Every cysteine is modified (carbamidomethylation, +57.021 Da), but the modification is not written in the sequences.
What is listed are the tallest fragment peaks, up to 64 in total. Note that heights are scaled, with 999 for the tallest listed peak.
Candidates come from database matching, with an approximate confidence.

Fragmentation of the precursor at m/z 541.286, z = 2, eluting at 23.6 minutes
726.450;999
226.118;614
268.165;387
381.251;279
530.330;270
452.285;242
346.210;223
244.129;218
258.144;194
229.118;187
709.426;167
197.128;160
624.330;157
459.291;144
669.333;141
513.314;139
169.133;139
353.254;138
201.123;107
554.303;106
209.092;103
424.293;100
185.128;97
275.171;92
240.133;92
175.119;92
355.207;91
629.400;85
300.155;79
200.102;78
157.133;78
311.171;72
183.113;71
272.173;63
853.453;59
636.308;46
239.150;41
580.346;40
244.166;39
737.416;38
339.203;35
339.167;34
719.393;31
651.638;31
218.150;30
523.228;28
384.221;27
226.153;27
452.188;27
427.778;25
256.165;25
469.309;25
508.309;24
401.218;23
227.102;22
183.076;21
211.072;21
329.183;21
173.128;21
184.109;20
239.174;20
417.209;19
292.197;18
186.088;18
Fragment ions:
y2	218.150
y3	355.207
y5	554.303
y6	669.333
y8	853.453
b2	229.118
b3	300.155
a2	201.123
Rank 1: LDALDAQHAK
Assignment confidence: medium, 80%
Close rivals: none

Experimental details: Conditions of this sample: organism: Carassius carassius. Enzymatic digestion was performed using trypsin. What were the spectra measured on? Q Exactive.